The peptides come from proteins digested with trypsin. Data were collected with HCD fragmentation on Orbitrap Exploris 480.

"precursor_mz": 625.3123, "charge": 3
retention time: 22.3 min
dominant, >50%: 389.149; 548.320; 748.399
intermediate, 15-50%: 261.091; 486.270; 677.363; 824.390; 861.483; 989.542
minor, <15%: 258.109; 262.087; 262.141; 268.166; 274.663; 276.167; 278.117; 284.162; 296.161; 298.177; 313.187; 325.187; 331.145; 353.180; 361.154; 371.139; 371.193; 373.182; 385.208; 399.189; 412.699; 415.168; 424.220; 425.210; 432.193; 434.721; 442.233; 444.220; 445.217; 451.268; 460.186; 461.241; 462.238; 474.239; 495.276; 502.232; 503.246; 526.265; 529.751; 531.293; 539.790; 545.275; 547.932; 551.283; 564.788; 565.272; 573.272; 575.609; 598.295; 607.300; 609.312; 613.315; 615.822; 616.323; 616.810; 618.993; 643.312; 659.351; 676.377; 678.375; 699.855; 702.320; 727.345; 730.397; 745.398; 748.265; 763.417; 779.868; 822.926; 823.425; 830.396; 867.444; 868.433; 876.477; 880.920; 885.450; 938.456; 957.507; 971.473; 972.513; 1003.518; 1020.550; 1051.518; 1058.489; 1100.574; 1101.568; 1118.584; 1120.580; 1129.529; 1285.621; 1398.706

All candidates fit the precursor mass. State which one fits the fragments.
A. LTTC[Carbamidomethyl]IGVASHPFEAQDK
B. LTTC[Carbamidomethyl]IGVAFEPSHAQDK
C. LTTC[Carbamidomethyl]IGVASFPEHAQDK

Candidate C. Matched b and y ions by option: 15 for A, 15 for B and 18 for C.

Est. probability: 90%
Identified fragments: 262.141 (y(2)); 298.177 (b(3)-H2O); 412.699 (y(7)++); 461.241 (y(4)); 529.751 (y(9)++); 565.272 (y(10)++); 598.295 (y(5)); 643.312 (y(12)++); 699.855 (y(13)++); 727.345 (y(6)); 745.398 (b(7)); 779.868 (y(14)++); 824.390 (y(7)); 830.396 (y(15)++); 880.920 (y(16)++); 885.450 (b(9)-H2O); 1058.489 (y(9)); 1129.529 (y(10)); 1285.621 (y(12)); 1398.706 (y(13))